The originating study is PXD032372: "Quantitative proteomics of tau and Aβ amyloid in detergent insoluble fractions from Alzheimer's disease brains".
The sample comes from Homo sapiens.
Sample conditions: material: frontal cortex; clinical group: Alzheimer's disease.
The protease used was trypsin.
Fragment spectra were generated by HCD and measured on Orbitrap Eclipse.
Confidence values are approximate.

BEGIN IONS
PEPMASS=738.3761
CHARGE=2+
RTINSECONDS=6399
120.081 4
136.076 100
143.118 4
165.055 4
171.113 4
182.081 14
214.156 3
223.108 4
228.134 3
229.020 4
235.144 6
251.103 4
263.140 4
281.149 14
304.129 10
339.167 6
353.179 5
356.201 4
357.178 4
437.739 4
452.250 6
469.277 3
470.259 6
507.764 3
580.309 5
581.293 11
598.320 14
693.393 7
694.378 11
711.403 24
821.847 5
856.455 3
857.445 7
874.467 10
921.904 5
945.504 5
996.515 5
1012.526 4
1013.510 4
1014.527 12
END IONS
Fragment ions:
* 182.081 = y1
* 281.149 = y2
* 469.277 = b4
* 598.320 = b5
* 711.403 = b6
* 874.467 = b7
* 945.504 = b8
* 263.140 = y2-H2O
* 339.167 = b3-NH3
* 452.250 = b4-NH3
* 580.309 = b5-H2O
* 581.293 = b5-NH3
* 693.393 = b6-H2O
* 694.378 = b6-NH3
* 856.455 = b7-H2O
* 857.445 = b7-NH3
* 1014.527 = b9-H2O
* 214.156 = a2
* 223.108 = internal SY-CO
* 228.134 = internal IN
* 251.103 = internal SY
* 357.178 = internal NLE
* 470.259 = internal INLE
* 136.076 = immonium Y
Suggested sequence: QINLELYASYVY - almost certain
Modifications: none
Precursor error: +2.2 ppm
Explained intensity: 79%
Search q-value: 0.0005
Peptide ends: one end was not made by the enzyme